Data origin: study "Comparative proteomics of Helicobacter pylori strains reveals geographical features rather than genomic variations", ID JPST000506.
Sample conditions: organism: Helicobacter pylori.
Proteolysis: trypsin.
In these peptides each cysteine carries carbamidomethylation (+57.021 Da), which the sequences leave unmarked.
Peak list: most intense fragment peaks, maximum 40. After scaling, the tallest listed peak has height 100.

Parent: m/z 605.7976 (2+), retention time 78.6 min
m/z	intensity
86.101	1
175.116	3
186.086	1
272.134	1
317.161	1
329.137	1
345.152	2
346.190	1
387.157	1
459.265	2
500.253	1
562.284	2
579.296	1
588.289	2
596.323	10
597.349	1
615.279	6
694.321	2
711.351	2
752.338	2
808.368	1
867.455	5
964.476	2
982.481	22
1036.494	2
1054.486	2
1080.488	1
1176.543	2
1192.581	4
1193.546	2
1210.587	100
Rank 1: IDDRDHLGNR
Match confidence: high
Elemental formula: C48H79N19O18
Calculated mass: 1209.5850 Da
Precursor mass error: -3.6 ppm
Share of listed intensity explained: 86%
Cleavages seen: 6 of 9
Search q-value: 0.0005
Organism: Helicobacter pylori
Neutral mass: 1209.581 Da
Order not fixed by the main ion series: I1-D2, L7-N9
Peak assignments: 175.116 = y1; 272.134 = y2-NH3; 459.265 = y4; 500.253 = b4; 579.296 = y5-NH3; 596.323 = y5; 615.279 = b5; 694.321 = y6-NH3; 711.351 = y6; 752.338 = b6; 867.455 = y7; 964.476 = y8-H2O; 982.481 = y8; 1036.494 = b9; 1080.488 = y9-NH3; 1210.587 = precursor